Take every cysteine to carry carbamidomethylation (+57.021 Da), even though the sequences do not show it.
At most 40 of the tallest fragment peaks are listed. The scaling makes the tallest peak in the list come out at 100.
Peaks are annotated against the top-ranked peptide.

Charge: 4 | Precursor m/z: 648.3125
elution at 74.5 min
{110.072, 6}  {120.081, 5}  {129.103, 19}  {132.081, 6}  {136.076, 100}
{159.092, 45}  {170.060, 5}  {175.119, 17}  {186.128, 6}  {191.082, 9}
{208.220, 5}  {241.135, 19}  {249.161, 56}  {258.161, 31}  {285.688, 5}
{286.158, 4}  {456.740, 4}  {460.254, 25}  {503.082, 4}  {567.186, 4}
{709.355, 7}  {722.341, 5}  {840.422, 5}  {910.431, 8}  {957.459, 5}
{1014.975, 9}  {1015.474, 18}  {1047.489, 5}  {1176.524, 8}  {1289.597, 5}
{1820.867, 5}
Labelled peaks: 175.119: y1+ +R, 460.254: y4+ +GLD, 722.341: y6+ +FD, 910.431: y8+ +ST, 1047.489: y9+ +H, 1176.524: y10+ +E, 1289.597: y11+ +I, 709.355: y12++ +K, 840.422: y14++ +FD, 957.459: y16++ +AY, 1014.975: y17++ +D, 249.161: a2+, 258.161: internal WV-CO, 286.158: internal WV, 110.072: immonium H, 120.081: immonium F, 136.076: immonium Y, 159.092: immonium W, 1015.474: y17++ 13C
Possible peptides:
- LYWVDAYFDKIEHSTFDGLDR	very strong
Modified residues: none | Molecular formula: C121H168N28O36 | Calculated mass: 2589.2176 Da | Error: +1.3 ppm | Taxon: Homo sapiens | Precursor neutral mass: 2589.221 Da

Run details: Sample species: Homo sapiens. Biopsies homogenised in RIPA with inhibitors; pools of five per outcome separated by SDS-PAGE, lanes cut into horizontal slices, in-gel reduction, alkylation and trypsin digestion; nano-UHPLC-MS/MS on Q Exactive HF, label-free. The sample: run type: fraction series; material: kidney cortex biopsy, pooled; fraction: gel slice 01. The proteins were cleaved with trypsin. Mass spectrometer: Q Exactive HF.